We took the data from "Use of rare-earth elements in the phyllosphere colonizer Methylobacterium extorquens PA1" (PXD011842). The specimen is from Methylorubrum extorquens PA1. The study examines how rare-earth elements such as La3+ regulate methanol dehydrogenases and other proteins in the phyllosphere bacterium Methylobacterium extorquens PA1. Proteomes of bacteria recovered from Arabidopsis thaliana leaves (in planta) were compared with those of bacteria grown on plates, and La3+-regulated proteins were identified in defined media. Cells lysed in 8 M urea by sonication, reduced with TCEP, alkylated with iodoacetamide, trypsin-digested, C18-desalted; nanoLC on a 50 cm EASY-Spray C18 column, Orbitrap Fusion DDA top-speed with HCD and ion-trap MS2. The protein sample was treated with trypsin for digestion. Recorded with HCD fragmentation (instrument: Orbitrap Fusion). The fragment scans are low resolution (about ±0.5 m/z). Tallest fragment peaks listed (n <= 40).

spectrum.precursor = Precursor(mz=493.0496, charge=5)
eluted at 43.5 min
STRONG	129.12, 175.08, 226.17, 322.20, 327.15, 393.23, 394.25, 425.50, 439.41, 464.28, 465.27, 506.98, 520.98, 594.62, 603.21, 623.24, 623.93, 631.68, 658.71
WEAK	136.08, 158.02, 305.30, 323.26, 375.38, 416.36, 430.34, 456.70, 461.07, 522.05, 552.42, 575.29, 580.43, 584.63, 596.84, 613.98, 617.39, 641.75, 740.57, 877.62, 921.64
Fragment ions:
ion	m/z
y1 +R	175.08
y2 +F	322.20
y3 +A	393.23
y4 +A	464.28
b2 +GA	129.12
b7 2+	327.15
b9 +SH	877.62
b10 2+ +Y	520.98
b11 2+ +F	594.62
b12 2+ +Q	658.71
b18 3+	623.24
y1-NH3	158.02
b9 2+ or b12 3+	439.41
imm. Y	136.08
y3 isotope	394.25
Hits:
* GASRPIASHYFQPKPGGDMAAFR (99%)
Mods: none | Chemical formula: C110H165N33O30S | Calculated mass: 2460.2121 Da | Error: -0.2 ppm | Intensity explained: 56% | Bonds covered: 11 of 22 | Residues the ladder does not order: G1-A2, S3-A7, S8-H9, P13-D18